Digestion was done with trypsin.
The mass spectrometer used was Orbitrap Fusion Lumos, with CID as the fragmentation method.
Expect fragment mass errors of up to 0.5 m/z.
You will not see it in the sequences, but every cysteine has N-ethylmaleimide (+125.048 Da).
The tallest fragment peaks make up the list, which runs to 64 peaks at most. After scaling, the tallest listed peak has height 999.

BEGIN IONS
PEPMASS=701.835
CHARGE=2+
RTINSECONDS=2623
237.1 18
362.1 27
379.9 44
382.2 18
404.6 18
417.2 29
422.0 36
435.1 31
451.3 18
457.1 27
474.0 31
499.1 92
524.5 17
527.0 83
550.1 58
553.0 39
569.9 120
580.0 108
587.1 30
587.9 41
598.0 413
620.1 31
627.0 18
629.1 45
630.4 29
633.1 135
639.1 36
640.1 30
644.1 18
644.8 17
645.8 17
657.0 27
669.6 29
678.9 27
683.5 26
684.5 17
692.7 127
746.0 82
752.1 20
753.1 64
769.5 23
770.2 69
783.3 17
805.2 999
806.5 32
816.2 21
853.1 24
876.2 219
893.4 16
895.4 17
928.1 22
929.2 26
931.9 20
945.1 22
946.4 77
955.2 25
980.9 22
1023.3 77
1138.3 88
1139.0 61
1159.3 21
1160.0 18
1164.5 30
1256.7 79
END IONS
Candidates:
* YTDFAPSAGAFQK 99%
Mods: none | Molecular formula: C65H91N15O20 | Monoisotopic mass: 1401.6565 Da | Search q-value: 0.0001 | Observed mass: 1401.655 Da | Order taken from the database: P6-A8, G9-A10, F11-K13
Marked peaks: 362.1 [b3-H2O], 379.9 [b3], 422.0 [y3], 499.1 [a4], 527.0 [b4], 550.1 [y5], 569.9 [y11 2+], 580.0 [b5-H2O], 598.0 [b5], 620.1 [y12 2+], 692.7 [precursor-H2O 2+], 805.2 [y8], 853.1 [b8], 876.2 [y9], 1023.3 [y10], 1138.3 [y11]